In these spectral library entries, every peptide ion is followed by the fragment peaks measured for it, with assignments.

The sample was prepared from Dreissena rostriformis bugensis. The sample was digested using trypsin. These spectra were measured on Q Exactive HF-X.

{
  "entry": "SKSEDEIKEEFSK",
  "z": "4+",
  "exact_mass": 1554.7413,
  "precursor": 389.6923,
  "data": [[767.393, 90, "y6"], [678.365, 211], [677.366, 49], [667.337, 336], [666.314, 125], [665.324, 357], [664.342, 115], [649.328, 47], [639.299, 169, "y5"], [621.290, 46, "y5-H2O"], [592.333, 64], [591.339, 146], [590.328, 57], [563.301, 96], [538.299, 403], [510.254, 56, "y4"], [496.763, 48], [478.252, 119], [477.248, 84], [469.277, 88], [440.741, 47, "y7++"], [407.224, 61], [406.213, 63], [384.201, 69, "y6++"], [381.214, 99, "y3"], [372.229, 90], [371.232, 66], [351.203, 72], [307.143, 170], [288.203, 46], [272.164, 48], [259.142, 57], [245.077, 47], [243.133, 69], [234.145, 171, "y2"], [226.118, 74], [217.081, 60], [216.133, 176, "b2"], [215.139, 218], [213.724, 56], [204.135, 58], [201.123, 71], [199.108, 54, "b2-NH3"], [198.124, 74, "b2-H2O"], [197.129, 77], [189.087, 58], [187.144, 97], [187.108, 106], [183.149, 60], [175.119, 396], [173.129, 57], [171.113, 74], [169.134, 46], [159.113, 167], [158.092, 50], [147.112, 247, "y1"], [142.122, 53], [136.076, 335], [130.087, 161, "y1-NH3"], [129.102, 999, "y1-H2O"], [120.081, 504, "imm F"], [116.070, 76], [110.071, 198], [102.055, 165, "imm E"]]
}
Estimated confidence: firm

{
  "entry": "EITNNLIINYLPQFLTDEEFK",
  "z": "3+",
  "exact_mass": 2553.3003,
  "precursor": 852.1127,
  "data": [[1253.601, 893, "y10"], [1233.693, 271], [1170.631, 147, "b10-H2O"], [1139.536, 108, "y9-NH3"], [1121.580, 232], [1120.599, 331], [1108.498, 152], [1050.580, 125], [1049.557, 283], [1028.500, 404, "y8"], [1025.547, 121, "b9"], [1008.545, 125, "b9-NH3"], [946.496, 105], [902.485, 161], [894.489, 121, "b8-NH3"], [881.425, 252, "y7"], [803.431, 163], [798.430, 225, "b7"], [781.415, 115, "b7-NH3"], [780.431, 117, "b7-H2O"], [768.342, 311, "y6"], [738.367, 95], [709.337, 99], [685.348, 296, "b6"], [668.333, 172, "b6-NH3"], [667.339, 188, "b6-H2O"], [627.306, 267, "y10++"], [560.332, 95], [556.309, 110], [555.244, 135, "b5-NH3"], [552.266, 103, "y4"], [470.261, 240], [442.270, 124], [425.243, 121], [409.934, 104], [409.880, 157], [409.813, 170], [373.188, 154, "int. PQF"], [371.192, 229], [346.177, 133], [343.198, 124], [341.221, 195, "int. NLI"], [319.198, 120], [300.156, 245], [294.179, 178, "y2"], [250.120, 112], [243.135, 108, "b2"], [228.134, 260, "int. NL"], [227.175, 134, "int. LI"], [226.119, 415, "int. PQ"], [215.140, 208, "a2"], [213.160, 116], [201.123, 115], [185.165, 98], [171.113, 262], [159.092, 166], [147.113, 158, "y1"], [143.118, 125], [136.076, 999, "imm Y"], [130.087, 111, "y1-NH3"], [129.102, 143, "y1-H2O"], [120.081, 467, "imm F"], [115.087, 142], [101.071, 131, "imm Q"]]
}
Estimated confidence: good

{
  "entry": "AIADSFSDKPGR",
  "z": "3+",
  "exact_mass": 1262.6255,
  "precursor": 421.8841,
  "data": [[893.450, 124, "y8"], [806.414, 124, "y7"], [731.409, 127], [729.388, 60], [713.394, 84], [706.374, 161], [696.373, 89], [659.345, 503, "y6"], [630.347, 81], [602.362, 386], [600.349, 133], [597.302, 148], [583.358, 88], [572.315, 196, "y5"], [540.260, 192, "y10++"], [532.268, 57], [526.275, 95], [504.740, 94, "y9++"], [501.311, 70], [470.273, 85], [457.288, 471, "y4"], [447.222, 193, "y8++"], [446.261, 160], [411.245, 81], [403.713, 97, "y7++"], [400.164, 86], [388.231, 99], [375.164, 61], [347.716, 66], [330.179, 113, "y6++"], [329.193, 350, "y3"], [312.172, 70], [299.189, 63], [288.202, 97], [274.106, 107, "int. ADS"], [272.172, 56], [256.092, 70, "int. ADS-H2O"], [253.093, 79], [249.160, 162], [248.161, 76], [244.165, 73], [243.134, 121], [235.110, 65], [215.139, 257], [210.026, 412], [207.113, 239], [187.145, 75], [187.108, 62], [187.072, 154, "int. AD"], [185.164, 65], [185.129, 170, "b2"], [175.119, 332, "y1"], [159.076, 140, "int. AD-CO"], [157.134, 999, "a2"], [147.113, 281], [141.066, 104], [136.076, 417], [131.081, 80], [130.086, 217], [129.102, 536], [120.081, 543, "imm F"], [113.071, 77], [110.072, 345], [102.055, 66]]
}
Estimated confidence: firm